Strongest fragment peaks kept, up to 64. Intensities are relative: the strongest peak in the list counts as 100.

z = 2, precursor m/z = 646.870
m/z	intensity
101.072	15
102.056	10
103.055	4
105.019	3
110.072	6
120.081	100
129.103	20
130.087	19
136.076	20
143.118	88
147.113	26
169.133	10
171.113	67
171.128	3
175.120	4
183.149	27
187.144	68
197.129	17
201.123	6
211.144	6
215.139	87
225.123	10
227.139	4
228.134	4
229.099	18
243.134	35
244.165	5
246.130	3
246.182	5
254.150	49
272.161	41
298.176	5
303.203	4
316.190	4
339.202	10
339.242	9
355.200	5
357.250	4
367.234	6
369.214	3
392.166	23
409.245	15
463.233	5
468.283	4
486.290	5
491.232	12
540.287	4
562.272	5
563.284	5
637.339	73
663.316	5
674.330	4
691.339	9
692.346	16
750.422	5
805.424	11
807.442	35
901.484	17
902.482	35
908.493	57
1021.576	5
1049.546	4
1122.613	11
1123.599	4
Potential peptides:
#1 AVTLTGLPMYVK	almost certain, 99%
Molecular formula: C60H101N13O16S
Intensity explained: 70%
Backbone bonds with an ion: 10 of 11
Protein match: Killer cell lectin-like receptor subfamily G member 2 (KLRG2, A4D1S0)
Location: 248-259
Organism: Homo sapiens
Neutral mass: 1291.725 Da
Order taken from the database: A1-V2
Explained peaks: [(143.118, "a2"), (215.139, "int. TL"), (637.339, "y5"), (187.144, "int. TL-CO"), (171.113, "b2"), (908.493, "y8"), (254.150, "b3-H2O"), (272.161, "b3"), (807.442, "y7"), (183.149, "int. LP-CO"), (147.113, "y1"), (392.166, "int. PMY"), (129.103, "y1-H2O"), (136.076, "immonium Y"), (130.087, "y1-NH3"), (229.099, "int. PM"), (197.129, "int. TL-H2O"), (409.245, "y3"), (491.232, "int. PMYV"), (1122.613, "y10"), (201.123, "int. VT"), (367.234, "b4-H2O"), (211.144, "int. LP"), (1021.576, "y9"), (750.422, "y6"), (298.176, "int. TLT-H2O"), (246.182, "y2"), (486.290, "b5"), (244.165, "a3"), (468.283, "b5-H2O"), (316.190, "int. TLT"), (540.287, "y4"), (369.214, "int. TGLP")]

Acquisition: Source organism: Homo sapiens. Conditions of this sample: material: cell line; strain: COV318. The digest was prepared with trypsin. MS2 fragmentation method: HCD.